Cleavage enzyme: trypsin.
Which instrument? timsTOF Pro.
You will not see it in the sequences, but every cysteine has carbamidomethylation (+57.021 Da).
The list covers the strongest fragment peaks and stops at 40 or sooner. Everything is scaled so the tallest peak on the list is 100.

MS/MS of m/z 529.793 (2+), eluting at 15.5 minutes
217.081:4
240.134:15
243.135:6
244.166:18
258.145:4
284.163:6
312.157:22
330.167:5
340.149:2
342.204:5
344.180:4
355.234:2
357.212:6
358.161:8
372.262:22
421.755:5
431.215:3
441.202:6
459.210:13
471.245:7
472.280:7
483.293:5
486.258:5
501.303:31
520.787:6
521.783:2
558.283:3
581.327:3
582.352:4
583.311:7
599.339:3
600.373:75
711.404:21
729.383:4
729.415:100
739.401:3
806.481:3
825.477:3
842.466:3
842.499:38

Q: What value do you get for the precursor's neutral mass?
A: 1057.571 Da, where the mass equals 2 times (m/z − 1.00728).

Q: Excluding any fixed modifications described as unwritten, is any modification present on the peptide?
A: No modification to report.

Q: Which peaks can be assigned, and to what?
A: {"y2 +PK": 244.17, "y3 +K": 372.26, "y4 +E": 501.30, "y5 +V": 600.37, "y6 +E": 729.42, "y7 +L": 842.50, "y7²⁺": 421.76, "y8²⁺ +T": 472.28, "b2 +DT": 217.08, "b3 +L": 330.17, "b4 +E": 459.21, "b5 +V": 558.28, "y3-NH3": 355.23, "y4-H2O": 483.29, "y6-H2O": 711.40, "y7-NH3": 825.48, "b3-H2O": 312.16, "b4-H2O": 441.20, "a4": 431.22, "precursor-H2O²⁺": 520.79, "EK-H2O internal": 240.13, "LE internal": 243.14, "EK internal": 258.15, "EVE-H2O internal": 340.15, "LEV internal": 342.20, "TLE internal": 344.18, "VEK internal": 357.21, "EVE internal": 358.16, "LEVE internal": 471.25, "EVEK internal": 486.26}

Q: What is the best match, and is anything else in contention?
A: DTLEVEKPK
Est. probability: 99%